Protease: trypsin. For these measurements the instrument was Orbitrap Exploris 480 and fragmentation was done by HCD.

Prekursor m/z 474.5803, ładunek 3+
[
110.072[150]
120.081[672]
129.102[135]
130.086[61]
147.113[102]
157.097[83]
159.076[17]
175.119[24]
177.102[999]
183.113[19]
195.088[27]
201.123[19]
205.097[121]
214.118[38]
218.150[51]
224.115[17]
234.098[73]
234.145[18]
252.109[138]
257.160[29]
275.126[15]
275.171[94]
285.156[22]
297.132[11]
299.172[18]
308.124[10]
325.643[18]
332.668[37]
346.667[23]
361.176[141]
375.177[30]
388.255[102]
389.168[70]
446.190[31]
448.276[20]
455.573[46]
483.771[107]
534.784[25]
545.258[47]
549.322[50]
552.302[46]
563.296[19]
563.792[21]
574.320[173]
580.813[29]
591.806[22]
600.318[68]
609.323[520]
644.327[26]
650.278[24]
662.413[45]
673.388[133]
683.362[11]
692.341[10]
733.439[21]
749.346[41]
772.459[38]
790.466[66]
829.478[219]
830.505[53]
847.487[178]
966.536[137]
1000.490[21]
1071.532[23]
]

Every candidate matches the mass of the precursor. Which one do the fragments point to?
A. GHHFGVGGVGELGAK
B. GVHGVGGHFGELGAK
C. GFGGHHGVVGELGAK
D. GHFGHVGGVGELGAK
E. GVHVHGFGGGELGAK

Candidate C. b and y ions matched to peaks: 10 for A, 6 for B, 19 for C, 10 for D and 6 for E.

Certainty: high
What each peak is: 110.072: imm(H), 120.081: imm(F), 129.102: y1-H2O, 130.086: y1-NH3, 147.113: y1, 157.097: int. GV, 177.102: a2, 195.088: int. GH, 201.123: y2-NH3, 205.097: b2, 218.150: y2, 252.109: int. GGH, 257.160: y3-H2O, 275.126: int. HH, 275.171: y3, 297.132: b6^2, 325.643: b7^2, 375.177: b8^2, 388.255: y4, 389.168: int. GGHH, 455.573: y14^3, 483.771: y10^2, 552.302: y11^2, 574.320: y6, 580.813: y12^2, 600.318: y13-H2O^2, 609.323: y13^2, 650.278: b7, 673.388: y7, 749.346: b8, 772.459: y8, 829.478: y9, 966.536: y10